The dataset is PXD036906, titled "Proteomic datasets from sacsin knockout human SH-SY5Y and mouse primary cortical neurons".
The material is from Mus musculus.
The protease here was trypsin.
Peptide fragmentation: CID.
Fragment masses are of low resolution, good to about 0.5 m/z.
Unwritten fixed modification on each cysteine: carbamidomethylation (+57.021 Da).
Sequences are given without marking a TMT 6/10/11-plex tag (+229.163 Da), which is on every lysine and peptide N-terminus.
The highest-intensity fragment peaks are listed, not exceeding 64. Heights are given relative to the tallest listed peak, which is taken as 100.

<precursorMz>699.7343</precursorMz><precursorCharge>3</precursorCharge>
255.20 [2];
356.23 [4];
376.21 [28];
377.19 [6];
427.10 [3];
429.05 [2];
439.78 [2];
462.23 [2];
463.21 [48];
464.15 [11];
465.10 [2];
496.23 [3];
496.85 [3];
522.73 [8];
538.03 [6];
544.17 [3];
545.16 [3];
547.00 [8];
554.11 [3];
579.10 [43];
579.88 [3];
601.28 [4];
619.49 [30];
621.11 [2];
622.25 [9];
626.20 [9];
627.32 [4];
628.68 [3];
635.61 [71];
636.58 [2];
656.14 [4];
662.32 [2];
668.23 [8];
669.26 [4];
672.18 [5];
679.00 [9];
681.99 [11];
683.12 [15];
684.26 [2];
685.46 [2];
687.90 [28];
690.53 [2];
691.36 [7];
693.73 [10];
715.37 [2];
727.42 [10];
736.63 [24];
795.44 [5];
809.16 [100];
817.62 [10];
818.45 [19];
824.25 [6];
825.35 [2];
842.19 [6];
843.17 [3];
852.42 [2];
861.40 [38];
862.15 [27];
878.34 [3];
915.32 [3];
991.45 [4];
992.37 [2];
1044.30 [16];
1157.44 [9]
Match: DLPIPIITYDTYSK, probability 0.99
PTMs: only the fixed ones; Chemical formula: C93[13C]8H159N17[15N]2O28; Calculated monoisotopic mass: 2096.1811 Da; Precursor mass error: -0.0 ppm; Matched intensity: 50%; Backbone bonds with an ion: 8 of 13; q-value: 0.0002; Neutral mass: 2096.181 Da; Residues the ladder does not order: D1-I4, P5-I6, Y9-D10
What each peak is: 809.16 b12-H2O++, 463.21 y2, 861.40 b13++, 619.49 b9-H2O++, 376.21 y1, 736.63 b11++, 464.15 y2 13C, 693.73 parent-H2O+++, 817.62 b12++, 727.42 y4, 626.20 y3, 547.00 b8++, 668.23 b4, 377.19 y1 13C, 669.26 b4 13C, 627.32 y3 13C, 991.45 b7, 878.34 b6, 496.23 b7++, 992.37 b7 13C